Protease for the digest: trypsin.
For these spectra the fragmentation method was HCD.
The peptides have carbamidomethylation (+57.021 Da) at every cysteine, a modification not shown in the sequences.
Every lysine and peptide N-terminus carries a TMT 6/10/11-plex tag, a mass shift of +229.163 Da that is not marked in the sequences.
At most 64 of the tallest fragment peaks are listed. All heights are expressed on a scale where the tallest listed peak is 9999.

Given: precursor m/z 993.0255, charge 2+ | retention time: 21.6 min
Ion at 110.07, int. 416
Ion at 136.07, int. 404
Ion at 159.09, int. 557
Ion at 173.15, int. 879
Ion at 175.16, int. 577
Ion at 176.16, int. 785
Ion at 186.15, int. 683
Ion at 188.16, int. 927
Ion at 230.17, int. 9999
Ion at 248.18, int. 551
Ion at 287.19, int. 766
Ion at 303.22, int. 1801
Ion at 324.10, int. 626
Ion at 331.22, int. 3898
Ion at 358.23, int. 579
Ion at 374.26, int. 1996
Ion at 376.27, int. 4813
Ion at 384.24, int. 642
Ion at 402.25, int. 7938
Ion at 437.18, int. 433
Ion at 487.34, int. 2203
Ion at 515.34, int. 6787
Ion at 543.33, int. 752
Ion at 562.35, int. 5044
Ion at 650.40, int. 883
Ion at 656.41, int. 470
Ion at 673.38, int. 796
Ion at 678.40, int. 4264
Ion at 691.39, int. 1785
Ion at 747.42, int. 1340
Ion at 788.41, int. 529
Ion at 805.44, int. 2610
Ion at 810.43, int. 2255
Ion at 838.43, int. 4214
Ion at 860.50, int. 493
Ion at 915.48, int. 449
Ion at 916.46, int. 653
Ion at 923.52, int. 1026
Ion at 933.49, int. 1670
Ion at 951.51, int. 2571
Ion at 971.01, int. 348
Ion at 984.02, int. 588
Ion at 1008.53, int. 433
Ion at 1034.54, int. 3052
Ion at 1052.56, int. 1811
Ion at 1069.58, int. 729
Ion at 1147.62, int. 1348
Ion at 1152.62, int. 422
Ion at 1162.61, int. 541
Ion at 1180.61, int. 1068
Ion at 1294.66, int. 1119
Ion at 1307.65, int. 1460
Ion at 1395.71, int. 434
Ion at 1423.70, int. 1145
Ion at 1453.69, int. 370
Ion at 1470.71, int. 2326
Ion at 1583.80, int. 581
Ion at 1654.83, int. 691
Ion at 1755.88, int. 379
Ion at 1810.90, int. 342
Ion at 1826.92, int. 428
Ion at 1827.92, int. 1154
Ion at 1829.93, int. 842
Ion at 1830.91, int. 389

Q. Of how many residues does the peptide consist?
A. Residues: 12.

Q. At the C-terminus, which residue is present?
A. Lysine (K)

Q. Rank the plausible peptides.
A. TAIYCLTQNEWK, probability 99%

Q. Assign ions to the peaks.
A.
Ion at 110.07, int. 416 [unassigned]
Ion at 136.07, int. 404 [immonium Y]
Ion at 159.09, int. 557 [immonium W]
Ion at 173.15, int. 879 [unassigned]
Ion at 175.16, int. 577 [unassigned]
Ion at 176.16, int. 785 [unassigned]
Ion at 186.15, int. 683 [unassigned]
Ion at 188.16, int. 927 [unassigned]
Ion at 230.17, int. 9999 [intact tag]
Ion at 248.18, int. 551 [unassigned]
Ion at 287.19, int. 766 [unassigned]
Ion at 303.22, int. 1801 [a(1)]
Ion at 324.10, int. 626 [int(YC)]
Ion at 331.22, int. 3898 [b(1)]
Ion at 358.23, int. 579 [unassigned]
Ion at 374.26, int. 1996 [a(2)]
Ion at 376.27, int. 4813 [y(1)]
Ion at 384.24, int. 642 [b(2)-18]
Ion at 402.25, int. 7938 [b(2)]
Ion at 437.18, int. 433 [int(IYC)]
Ion at 487.34, int. 2203 [a(3)]
Ion at 515.34, int. 6787 [b(3)]
Ion at 543.33, int. 752 [unassigned]
Ion at 562.35, int. 5044 [y(2)]
Ion at 650.40, int. 883 [a(4)]
Ion at 656.41, int. 470 [unassigned]
Ion at 673.38, int. 796 [y(3)-18]
Ion at 678.40, int. 4264 [b(4)]
Ion at 691.39, int. 1785 [y(3)]
Ion at 747.42, int. 1340 [unassigned]
Ion at 788.41, int. 529 [y(4)-17]
Ion at 805.44, int. 2610 [y(4)]
Ion at 810.43, int. 2255 [a(5)]
Ion at 838.43, int. 4214 [b(5)]
Ion at 860.50, int. 493 [unassigned]
Ion at 915.48, int. 449 [y(5)-18]
Ion at 916.46, int. 653 [y(5)-17]
Ion at 923.52, int. 1026 [a(6)]
Ion at 933.49, int. 1670 [y(5)]
Ion at 951.51, int. 2571 [b(6)]
Ion at 971.01, int. 348 [unassigned]
Ion at 984.02, int. 588 [precursor-18^2]
Ion at 1008.53, int. 433 [unassigned]
Ion at 1034.54, int. 3052 [y(6)]
Ion at 1052.56, int. 1811 [b(7)]
Ion at 1069.58, int. 729 [unassigned]
Ion at 1147.62, int. 1348 [y(7)]
Ion at 1152.62, int. 422 [a(8)]
Ion at 1162.61, int. 541 [b(8)-18]
Ion at 1180.61, int. 1068 [b(8)]
Ion at 1294.66, int. 1119 [b(9)]
Ion at 1307.65, int. 1460 [y(8)]
Ion at 1395.71, int. 434 [a(10)]
Ion at 1423.70, int. 1145 [b(10)]
Ion at 1453.69, int. 370 [y(9)-17]
Ion at 1470.71, int. 2326 [y(9)]
Ion at 1583.80, int. 581 [y(10)]
Ion at 1654.83, int. 691 [y(11)]
Ion at 1755.88, int. 379 [unassigned]
Ion at 1810.90, int. 342 [unassigned]
Ion at 1826.92, int. 428 [unassigned]
Ion at 1827.92, int. 1154 [unassigned]
Ion at 1829.93, int. 842 [unassigned]
Ion at 1830.91, int. 389 [unassigned]